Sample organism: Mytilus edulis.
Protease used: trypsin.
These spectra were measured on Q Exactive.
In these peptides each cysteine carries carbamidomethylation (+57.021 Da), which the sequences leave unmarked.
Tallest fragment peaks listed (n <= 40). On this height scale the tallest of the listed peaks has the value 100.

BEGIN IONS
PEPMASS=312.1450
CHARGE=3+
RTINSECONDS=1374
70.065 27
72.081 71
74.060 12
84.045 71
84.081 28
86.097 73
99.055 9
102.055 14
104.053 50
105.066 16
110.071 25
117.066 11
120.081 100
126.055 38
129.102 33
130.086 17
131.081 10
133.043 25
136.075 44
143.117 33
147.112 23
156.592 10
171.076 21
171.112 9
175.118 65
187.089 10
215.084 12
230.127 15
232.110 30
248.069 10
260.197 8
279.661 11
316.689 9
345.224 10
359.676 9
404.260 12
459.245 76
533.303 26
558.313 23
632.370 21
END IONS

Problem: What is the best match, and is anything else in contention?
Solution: {"ESCVFHR": "99%"}

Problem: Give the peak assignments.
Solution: 175.118 is y(1) +R; 156.592 is y(2)^2+ +H; 459.245 is y(3) +F; 230.127 is y(3)^2+; 558.313 is y(4) +V; 279.661 is y(4)^2+; 359.676 is y(5)^2+ +C; 102.055 is a(1); 72.081 is immonium V; 84.045 is immonium E-H2O; 110.071 is immonium H; 120.081 is immonium F; 133.043 is immonium C(cam)

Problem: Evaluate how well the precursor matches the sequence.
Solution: The calculated m/z comes out at 312.1448, for an error of +0.5 ppm.

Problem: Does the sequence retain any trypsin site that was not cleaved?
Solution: There are none.

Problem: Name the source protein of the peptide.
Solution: protein-serine/threonine phosphatase (MEDL_37847, A0A8S3SSZ2), residues 187 to 193.

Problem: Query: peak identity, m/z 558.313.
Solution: The signal at m/z 558.313 corresponds to y(4), namely the last 4 residues (VFHR), charge 1+.